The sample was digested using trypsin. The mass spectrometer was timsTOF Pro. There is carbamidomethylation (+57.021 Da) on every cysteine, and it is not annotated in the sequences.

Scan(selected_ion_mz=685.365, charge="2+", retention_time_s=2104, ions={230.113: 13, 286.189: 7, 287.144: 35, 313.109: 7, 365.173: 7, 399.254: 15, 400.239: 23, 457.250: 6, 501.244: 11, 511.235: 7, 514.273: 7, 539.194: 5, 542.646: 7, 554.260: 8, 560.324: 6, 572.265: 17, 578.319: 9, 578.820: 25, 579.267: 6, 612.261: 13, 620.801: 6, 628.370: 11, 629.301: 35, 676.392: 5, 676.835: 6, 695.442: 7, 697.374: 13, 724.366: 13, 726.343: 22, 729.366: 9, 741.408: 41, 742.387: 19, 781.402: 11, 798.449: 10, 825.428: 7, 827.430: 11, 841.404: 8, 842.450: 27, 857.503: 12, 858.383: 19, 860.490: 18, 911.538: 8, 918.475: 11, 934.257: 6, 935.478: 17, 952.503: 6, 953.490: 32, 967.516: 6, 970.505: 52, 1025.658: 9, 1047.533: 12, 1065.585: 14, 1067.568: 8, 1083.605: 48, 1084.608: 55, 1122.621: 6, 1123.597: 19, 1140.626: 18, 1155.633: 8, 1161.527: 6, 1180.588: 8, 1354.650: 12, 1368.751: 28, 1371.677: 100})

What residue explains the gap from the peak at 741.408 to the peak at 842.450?
Subtraction gives 101.042, which matches the residue mass of threonine (T) (101.048).

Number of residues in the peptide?
13 residues long.

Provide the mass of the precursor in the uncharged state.
1368.715 Da [(m/z − 1.00728) × 2].

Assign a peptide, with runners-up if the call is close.
#1 TALLLDNTQLGPN, 0.99

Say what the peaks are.
- 230.113: y2
- 399.254: b4
- 724.366: b7-NH3
- 726.343: y7-NH3
- 741.408: b7
- 825.428: b8-NH3
- 842.450: b8
- 858.383: y8
- 952.503: b9-H2O
- 953.490: b9-NH3
- 970.505: b9
- 1065.585: b10-H2O
- 1083.605: b10
- 1084.608: b10 isotope
- 1122.621: b11-H2O
- 1123.597: b11-NH3
- 1140.626: b11
- 1180.588: y11-NH3

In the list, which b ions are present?
b4, b7, b8, b9, b10 and b11.

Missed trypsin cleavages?
Zero missed sites.